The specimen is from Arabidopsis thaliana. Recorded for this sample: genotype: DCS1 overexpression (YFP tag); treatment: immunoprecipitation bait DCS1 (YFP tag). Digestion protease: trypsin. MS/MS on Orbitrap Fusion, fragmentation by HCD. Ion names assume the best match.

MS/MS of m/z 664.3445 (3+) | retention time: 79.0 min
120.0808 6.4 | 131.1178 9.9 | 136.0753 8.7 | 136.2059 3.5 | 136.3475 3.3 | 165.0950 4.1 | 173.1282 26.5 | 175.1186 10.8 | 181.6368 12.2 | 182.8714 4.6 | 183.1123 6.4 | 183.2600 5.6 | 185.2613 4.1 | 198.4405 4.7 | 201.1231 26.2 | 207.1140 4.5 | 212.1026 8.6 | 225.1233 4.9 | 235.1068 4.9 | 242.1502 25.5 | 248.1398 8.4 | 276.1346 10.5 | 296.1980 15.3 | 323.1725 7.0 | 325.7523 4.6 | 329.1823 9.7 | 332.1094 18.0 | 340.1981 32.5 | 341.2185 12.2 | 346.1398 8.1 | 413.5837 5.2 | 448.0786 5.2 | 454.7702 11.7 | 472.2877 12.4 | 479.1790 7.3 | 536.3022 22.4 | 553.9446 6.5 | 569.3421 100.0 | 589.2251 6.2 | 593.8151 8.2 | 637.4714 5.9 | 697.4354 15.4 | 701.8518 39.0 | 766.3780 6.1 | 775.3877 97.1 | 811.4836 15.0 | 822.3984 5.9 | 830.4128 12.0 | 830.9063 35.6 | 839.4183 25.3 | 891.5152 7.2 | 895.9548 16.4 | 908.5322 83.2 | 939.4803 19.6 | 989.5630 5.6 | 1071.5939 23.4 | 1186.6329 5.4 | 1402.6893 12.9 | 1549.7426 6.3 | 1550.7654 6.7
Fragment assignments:
m/z 569.3421: y5
m/z 775.3877: y13^2
m/z 908.5322: y8
m/z 701.8518: y12^2
m/z 830.9063: y14-17^2
m/z 340.1981: PNK internal
m/z 173.1282: a2
m/z 201.1231: b2
m/z 242.1502: LQ internal
m/z 839.4183: y14^2
m/z 1071.5939: y9
m/z 536.3022: y9^2
m/z 939.4803: y16^2
m/z 332.1094: SED internal
m/z 895.9548: y15^2
m/z 697.4354: y6
m/z 296.1980: b3-18
m/z 811.4836: y7
m/z 1402.6893: y12
m/z 472.2877: y4
m/z 830.4128: y14-18^2
m/z 454.7702: y8^2
m/z 175.1186: y1
m/z 276.1346: QF internal
m/z 329.1823: SLQ internal
m/z 136.0753: Imm-Y
m/z 212.1026: PN internal
m/z 248.1398: QF-28 internal
m/z 593.8151: y10^2
m/z 479.1790: FSED internal
m/z 891.5152: y8-17
m/z 183.1123: b2-18
m/z 120.0808: Imm-F
m/z 766.3780: y13-18^2
m/z 1186.6329: y10
m/z 235.1068: FS internal
m/z 207.1140: FS-28 internal
Call: LSLQFSEDYPNKPPTVR (confident, 99%)
Elemental formula: C90H139N23O28; Theoretical neutral mass: 1990.0160 Da; Neutral mass: 1990.012 Da